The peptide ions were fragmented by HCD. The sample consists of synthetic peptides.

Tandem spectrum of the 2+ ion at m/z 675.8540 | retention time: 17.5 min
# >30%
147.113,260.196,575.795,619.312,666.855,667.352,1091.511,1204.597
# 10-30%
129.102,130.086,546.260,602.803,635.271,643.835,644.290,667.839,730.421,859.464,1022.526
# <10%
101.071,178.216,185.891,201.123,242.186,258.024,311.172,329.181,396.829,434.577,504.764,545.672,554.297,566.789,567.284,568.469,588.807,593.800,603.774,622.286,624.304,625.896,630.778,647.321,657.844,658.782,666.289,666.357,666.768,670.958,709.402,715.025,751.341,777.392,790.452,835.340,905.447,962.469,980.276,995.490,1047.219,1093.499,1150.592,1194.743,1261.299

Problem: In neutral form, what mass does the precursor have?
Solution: Multiplying (m/z − 1.00728) by 2 gives a neutral mass of 1349.693 Da.

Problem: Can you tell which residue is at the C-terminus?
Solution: Lysine, written K.

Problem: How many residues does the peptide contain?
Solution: 11 residues in total.

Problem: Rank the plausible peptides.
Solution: LSQYERQGEIK [secure, 99%]

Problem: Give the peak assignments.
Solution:
- 101.071: imm. Q
- 129.102: y1-H2O
- 130.086: y1-NH3
- 147.113: y1
- 201.123: b2
- 242.186: y2-H2O
- 260.196: y2
- 311.172: b3-H2O
- 329.181: b3
- 546.260: b9++
- 566.789: y9-H2O++
- 567.284: y9-NH3++
- 575.795: y9++
- 593.800: b10-H2O++
- 602.803: b10++
- 619.312: y10++
- 666.855: parent-H2O++
- 667.352: parent-H2O++ isotope
- 730.421: y6
- 777.392: b6
- 859.464: y7
- 905.447: b7
- 962.469: b8
- 1022.526: y8
- 1091.511: b9
- 1150.592: y9
- 1204.597: b10